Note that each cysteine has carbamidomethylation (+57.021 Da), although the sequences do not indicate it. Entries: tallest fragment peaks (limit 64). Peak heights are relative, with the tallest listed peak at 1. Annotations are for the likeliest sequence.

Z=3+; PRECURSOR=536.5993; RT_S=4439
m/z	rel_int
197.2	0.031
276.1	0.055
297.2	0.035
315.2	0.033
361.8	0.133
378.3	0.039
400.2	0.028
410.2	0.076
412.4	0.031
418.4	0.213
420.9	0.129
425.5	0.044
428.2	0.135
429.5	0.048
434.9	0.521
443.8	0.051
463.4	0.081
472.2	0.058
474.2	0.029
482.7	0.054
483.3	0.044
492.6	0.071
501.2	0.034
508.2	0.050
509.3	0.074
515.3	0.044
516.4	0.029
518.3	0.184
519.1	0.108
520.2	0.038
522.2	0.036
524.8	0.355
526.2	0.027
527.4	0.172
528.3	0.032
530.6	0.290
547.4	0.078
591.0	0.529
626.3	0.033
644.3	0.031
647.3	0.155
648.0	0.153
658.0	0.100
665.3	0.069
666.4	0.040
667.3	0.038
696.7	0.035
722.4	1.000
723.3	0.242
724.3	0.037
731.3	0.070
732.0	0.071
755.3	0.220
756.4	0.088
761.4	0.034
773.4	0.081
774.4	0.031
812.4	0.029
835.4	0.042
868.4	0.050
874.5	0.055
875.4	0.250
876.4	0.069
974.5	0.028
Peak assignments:
ion	m/z
y2	276.1
b4-H2O	297.2
b4	315.2
y6^2	361.8
y7^2	418.4
b5	428.2
b9-H2O^2	434.9
b10-H2O^2	463.4
b6	515.3
y4	518.3
parent-H2O^3	530.6
y9^2	547.4
y10^2	591.0
b7	644.3
y11^2 or y5-H2O	647.3
b13-H2O^2	658.0
y5	665.3
y6	722.4
y6 isotope	723.3
b8-H2O	755.3
b8-H2O isotope	756.4
b8	773.4
b8 isotope	774.4
y7	835.4
Ranked matches:
* GGTVISEEIGM(ox)ELEK (confidence 99%)
Elemental formula: C67H114N16O27S
Monoisotopic mass: 1606.7760 Da
Share of listed intensity explained: 62%
Backbone bonds with an ion: 9 of 14
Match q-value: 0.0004
Protein's organism: Escherichia coli
Measured neutral mass: 1606.776 Da
Cleavage: one end was not made by the enzyme

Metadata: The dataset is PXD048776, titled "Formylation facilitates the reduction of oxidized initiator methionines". Source organism: Escherichia coli. The study asks how formylation or acetylation of initiator methionines affects their oxidation and their enzymatic reduction by methionine sulfoxide reductases. These two runs appear to be in vitro assays of a formylated MobB N-terminal substrate reduced by MsrA or by MsrB. The sample: method: C18 nanoLC, Orbitrap Fusion Lumos, positive mode, DDA CID. Protein digestion was performed with trypsin. These are CID spectra. Fragment tolerance: 0.5 m/z.